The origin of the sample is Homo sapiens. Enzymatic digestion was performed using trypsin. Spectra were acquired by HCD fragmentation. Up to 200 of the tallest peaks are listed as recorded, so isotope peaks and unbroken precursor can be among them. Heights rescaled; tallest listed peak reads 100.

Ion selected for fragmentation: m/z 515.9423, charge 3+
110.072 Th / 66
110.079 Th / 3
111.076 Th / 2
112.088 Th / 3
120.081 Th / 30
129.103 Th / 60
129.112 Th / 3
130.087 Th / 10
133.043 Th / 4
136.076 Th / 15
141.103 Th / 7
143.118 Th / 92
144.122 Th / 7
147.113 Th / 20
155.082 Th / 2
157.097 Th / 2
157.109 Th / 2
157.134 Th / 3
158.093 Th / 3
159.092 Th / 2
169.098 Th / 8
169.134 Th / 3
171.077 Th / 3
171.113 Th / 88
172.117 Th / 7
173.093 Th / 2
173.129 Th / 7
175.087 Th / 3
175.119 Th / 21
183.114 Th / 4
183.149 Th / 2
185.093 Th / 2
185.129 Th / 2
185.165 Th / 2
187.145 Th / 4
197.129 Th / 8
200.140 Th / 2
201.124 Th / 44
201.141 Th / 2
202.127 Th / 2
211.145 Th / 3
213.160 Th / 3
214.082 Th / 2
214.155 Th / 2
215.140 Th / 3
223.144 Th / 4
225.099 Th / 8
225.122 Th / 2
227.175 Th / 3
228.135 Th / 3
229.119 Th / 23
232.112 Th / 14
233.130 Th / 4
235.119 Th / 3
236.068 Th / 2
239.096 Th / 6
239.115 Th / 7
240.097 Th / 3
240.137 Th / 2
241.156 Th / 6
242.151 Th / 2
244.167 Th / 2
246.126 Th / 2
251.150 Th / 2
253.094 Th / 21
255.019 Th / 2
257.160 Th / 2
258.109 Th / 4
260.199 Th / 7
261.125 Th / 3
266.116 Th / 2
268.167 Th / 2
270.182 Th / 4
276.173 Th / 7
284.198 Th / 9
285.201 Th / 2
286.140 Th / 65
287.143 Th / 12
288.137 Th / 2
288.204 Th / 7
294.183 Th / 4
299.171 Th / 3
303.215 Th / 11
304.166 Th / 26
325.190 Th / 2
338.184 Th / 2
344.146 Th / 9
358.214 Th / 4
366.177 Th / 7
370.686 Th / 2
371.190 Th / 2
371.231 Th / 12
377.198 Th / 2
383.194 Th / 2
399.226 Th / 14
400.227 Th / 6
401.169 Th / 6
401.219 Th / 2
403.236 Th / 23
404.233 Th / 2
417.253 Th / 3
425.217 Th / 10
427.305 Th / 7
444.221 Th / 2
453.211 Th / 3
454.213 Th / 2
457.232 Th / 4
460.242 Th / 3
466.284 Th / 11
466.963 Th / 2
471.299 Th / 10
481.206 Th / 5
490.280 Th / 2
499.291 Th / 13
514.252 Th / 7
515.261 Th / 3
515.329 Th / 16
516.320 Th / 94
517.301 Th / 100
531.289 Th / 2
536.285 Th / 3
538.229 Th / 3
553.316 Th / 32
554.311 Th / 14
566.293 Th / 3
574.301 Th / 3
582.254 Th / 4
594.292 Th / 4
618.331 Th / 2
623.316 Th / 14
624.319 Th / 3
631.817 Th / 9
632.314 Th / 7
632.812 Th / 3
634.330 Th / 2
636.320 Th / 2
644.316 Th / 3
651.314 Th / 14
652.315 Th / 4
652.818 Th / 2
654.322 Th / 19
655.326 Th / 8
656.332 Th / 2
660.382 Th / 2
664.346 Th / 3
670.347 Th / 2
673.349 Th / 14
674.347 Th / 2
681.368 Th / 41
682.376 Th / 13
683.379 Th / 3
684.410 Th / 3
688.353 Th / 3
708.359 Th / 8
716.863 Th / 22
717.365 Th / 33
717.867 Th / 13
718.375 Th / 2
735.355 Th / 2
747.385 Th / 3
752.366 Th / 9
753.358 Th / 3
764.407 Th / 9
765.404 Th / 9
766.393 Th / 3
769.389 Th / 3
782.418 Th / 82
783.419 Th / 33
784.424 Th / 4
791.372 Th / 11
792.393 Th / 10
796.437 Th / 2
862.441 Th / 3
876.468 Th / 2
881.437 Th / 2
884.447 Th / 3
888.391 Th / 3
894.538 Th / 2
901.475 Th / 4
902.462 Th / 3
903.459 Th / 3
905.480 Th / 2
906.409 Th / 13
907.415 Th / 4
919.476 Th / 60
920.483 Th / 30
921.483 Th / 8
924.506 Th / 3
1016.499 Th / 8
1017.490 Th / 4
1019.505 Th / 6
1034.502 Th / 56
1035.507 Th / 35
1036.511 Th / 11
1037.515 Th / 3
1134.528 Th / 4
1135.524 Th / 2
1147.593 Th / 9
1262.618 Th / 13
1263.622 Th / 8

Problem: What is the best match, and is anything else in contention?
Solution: IGIDIDHTQSYRK (near certain, 99%)

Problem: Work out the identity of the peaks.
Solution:
110.072: imm H
111.076: imm H 13C
112.088: imm R-NH3
129.103: y1-H2O
130.087: y1-NH3
136.076: imm Y
143.118: a2
144.122: a2 13C
147.113: y1
171.113: b2
172.117: b2 13C
201.124: int(ID-CO)
202.127: int(ID-CO) 13C
225.099: int(DH-CO)
229.119: int(ID)
239.115: int(HT)
253.094: int(DH)
284.198: b3
285.201: b3 13C
286.140: int(GID)
287.143: int(GID) 13C
303.215: y2
344.146: int(DID)
366.177: int(IDH)
371.231: a4
383.194: y6-NH3^2
399.226: b4
400.227: b4 13C
457.232: int(IDID)
460.242: y7^2
466.284: y3
481.206: int(DIDH)
536.285: y4-NH3
553.316: y4
574.301: y9^2
631.817: y10^2
632.314: y10^2 13C
632.812: y10^2 13C2
664.346: y5-NH3
681.368: y5
682.376: y5 13C
683.379: y5 13C2
688.353: y11^2
708.359: y12-NH3^2
716.863: y12^2
717.365: y12^2 13C
717.867: y12^2 13C2
718.375: y12^2 13C3
764.407: b7
765.404: b7 13C
782.418: y6
783.419: y6 13C
784.424: y6 13C2
901.475: y7-H2O
902.462: y7-NH3
903.459: y7-NH3 13C
919.476: y7
920.483: y7 13C
921.483: y7 13C2
1016.499: y8-H2O
1017.490: y8-NH3
1034.502: y8
1035.507: y8 13C
1036.511: y8 13C2
1037.515: y8 13C3
1147.593: y9
1262.618: y10
1263.622: y10 13C

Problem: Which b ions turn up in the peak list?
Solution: b2, b3, b4 and b7.

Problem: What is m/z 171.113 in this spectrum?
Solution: The identity of the m/z 171.113 peak is b2: the first 2 residues (IG), charge 1+.

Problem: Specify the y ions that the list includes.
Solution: y1, y2, y3, y4, y5, y6, y7, y8, y9, y10, y11 and y12.